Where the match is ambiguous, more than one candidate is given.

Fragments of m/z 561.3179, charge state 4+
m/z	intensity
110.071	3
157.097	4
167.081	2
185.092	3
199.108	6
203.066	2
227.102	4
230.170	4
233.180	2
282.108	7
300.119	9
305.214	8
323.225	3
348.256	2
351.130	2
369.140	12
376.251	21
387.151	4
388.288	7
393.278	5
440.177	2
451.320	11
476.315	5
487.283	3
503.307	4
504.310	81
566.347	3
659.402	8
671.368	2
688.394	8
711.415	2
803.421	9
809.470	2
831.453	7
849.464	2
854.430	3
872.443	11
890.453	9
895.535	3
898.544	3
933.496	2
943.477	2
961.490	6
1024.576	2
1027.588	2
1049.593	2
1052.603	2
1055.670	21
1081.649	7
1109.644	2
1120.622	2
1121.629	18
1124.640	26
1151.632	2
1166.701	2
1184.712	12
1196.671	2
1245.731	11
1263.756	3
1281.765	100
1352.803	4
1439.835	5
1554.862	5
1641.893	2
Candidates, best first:
#1 (tmtpro)-AQPSDSAPEK(tmtpro)GN(deam)K(tmtpro): 0.98
Mods: a TMTpro tag on the N-terminus, a TMTpro tag on K10, deamidation on N12 and a TMTpro tag on K13
Theoretical neutral mass: 2241.2423 Da
Precursor mass error: +0.1 ppm
Intensity explained: 78%
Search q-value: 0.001
Source protein: Myc box-dependent-interacting protein 1 (Bin1, O08839)
Taxon: Rattus norvegicus
Peak identities: 157.097 = int PS-28 | 167.081 = int PS-18 | 185.092 = int PS | 199.108 = int PE-28 | 203.066 = int SD | 227.102 = int PE | 282.108 = int PSD-18 | 300.119 = int PSD | 305.214 = tag ion | 348.256 = a1 | 376.251 = b1 | 387.151 = int PSDS | 451.320 = y1 | 476.315 = a2 | 487.283 = b2-17 | 504.310 = b2 | 566.347 = y2 | 659.402 = int PEK(tmtpro) | 671.368 = b4-17 | 688.394 = b4 | 711.415 = y8-18^2 | 803.421 = b5 | 831.453 = int PEK(tmtpro)GN(deam) | 872.443 = b6-18 | 890.453 = b6 | 933.496 = a7 | 943.477 = b7-18 | 961.490 = b7 | 1055.670 = y4 | 1121.629 = parent^2 | 1166.701 = y5-18 | 1184.712 = y5 | 1263.756 = y6-18 | 1281.765 = y6 | 1352.803 = y7 | 1439.835 = y8 | 1554.862 = y9 | 1641.893 = y10

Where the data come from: Species of origin: Rattus norvegicus. Proteins were digested with trypsin. Acquired on Q Exactive HF.